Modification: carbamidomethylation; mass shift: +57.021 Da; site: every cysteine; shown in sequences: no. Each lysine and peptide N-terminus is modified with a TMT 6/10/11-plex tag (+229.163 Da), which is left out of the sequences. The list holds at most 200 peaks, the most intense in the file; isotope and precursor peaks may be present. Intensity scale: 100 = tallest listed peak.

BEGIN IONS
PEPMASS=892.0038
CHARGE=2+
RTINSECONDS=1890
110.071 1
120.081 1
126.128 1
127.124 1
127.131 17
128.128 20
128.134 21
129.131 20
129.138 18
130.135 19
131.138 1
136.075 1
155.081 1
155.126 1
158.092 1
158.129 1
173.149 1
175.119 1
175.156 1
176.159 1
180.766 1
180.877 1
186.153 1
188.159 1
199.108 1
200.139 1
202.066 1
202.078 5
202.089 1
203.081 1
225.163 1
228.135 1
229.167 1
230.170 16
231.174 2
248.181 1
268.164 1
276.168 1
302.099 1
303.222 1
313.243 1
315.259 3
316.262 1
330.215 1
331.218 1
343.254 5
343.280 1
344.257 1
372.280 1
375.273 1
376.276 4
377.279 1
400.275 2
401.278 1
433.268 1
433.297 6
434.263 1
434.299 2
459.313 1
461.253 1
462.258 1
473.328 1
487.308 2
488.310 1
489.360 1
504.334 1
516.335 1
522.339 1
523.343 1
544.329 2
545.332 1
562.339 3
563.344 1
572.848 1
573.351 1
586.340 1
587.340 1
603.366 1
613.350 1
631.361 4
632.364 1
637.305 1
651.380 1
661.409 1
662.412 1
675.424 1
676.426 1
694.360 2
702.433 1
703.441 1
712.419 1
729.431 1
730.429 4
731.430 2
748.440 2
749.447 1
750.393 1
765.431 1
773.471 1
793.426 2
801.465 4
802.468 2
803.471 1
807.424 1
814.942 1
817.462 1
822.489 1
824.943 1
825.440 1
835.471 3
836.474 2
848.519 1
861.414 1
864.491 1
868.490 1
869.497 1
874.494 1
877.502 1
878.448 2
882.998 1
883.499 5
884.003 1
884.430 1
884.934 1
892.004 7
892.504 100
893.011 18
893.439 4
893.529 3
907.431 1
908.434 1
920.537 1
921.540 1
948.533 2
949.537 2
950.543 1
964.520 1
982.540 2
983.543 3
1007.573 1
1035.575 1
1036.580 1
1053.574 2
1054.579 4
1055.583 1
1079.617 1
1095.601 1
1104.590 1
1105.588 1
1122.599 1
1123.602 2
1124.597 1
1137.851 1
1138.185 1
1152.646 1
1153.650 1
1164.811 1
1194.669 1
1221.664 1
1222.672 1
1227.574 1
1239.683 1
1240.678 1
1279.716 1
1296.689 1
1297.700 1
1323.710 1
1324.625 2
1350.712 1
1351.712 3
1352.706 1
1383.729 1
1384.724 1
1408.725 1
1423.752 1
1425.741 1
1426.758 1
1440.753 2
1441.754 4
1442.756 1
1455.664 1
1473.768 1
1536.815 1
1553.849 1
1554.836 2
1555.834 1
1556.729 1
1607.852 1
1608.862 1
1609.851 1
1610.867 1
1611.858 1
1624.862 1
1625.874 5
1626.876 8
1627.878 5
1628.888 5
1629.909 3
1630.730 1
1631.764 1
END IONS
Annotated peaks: 376.28 y1, 433.30 y2, 562.34 y3, 661.41 y4, 748.44 y5, 835.47 y6, 982.54 y7, 1053.57 y8, 1152.65 y9, 1239.68 y10, 1296.69 y11, 1383.73 y12, 1440.75 y13, 343.25 b1, 400.28 b2, 487.31 b3, 544.33 b4, 631.36 b5, 730.43 b6, 801.47 b7, 948.53 b8, 1035.58 b9, 1122.60 b10, 1221.66 b11, 1350.71 b12, 817.46 y6-H2O, 613.35 b5-H2O, 712.42 b6-H2O, 1104.59 b10-H2O, 315.26 a1, 372.28 a2, 459.31 a3, 516.34 a4, 603.37 a5, 702.43 a6, 773.47 a7, 920.54 a8, 1007.57 a9, 883.00 precursor-H2O^2+, 892.00 precursor^2+, 120.08 imm F, 230.17 tag ion, 126.13 reporter, 127.12 reporter, 127.13 reporter, 128.13 reporter, 128.13 reporter, 129.13 reporter, 129.14 reporter, 130.14 reporter, 131.14 reporter, 231.17 tag ion iso1, 316.26 a1 iso1, 344.26 b1 iso1, 377.28 y1 iso1, 401.28 b2 iso1, 434.30 y2 iso1, 488.31 b3 iso1, 545.33 b4 iso1, 563.34 y3 iso1, 632.36 b5 iso1, 662.41 y4 iso1, 703.44 a6 iso1, 731.43 b6 iso1, 749.45 y5 iso1, 802.47 b7 iso1, 803.47 b7 iso2, 836.47 y6 iso1, 921.54 a8 iso1, 949.54 b8 iso1, 950.54 b8 iso2, 983.54 y7 iso1, 1036.58 b9 iso1, 1105.59 b10-H2O iso1, 1153.65 y9 iso1, 1222.67 b11 iso1
Candidate: LGSGSVAFSSVEGK
Match probability: 0.99
Mods: only the fixed ones; Error: +0.1 ppm; Neutral mass: 1781.993 Da; Residues whose order the peaks leave open: none

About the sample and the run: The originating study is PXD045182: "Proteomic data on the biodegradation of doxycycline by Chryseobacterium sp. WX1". Sample origin: Chryseobacterium sp. P567. Sample details: strain: WX1; material: cells; time: 24 h; medium: doxycycline degradation medium. Digestion enzyme: trypsin. Acquisition: HCD on Orbitrap Exploris 480.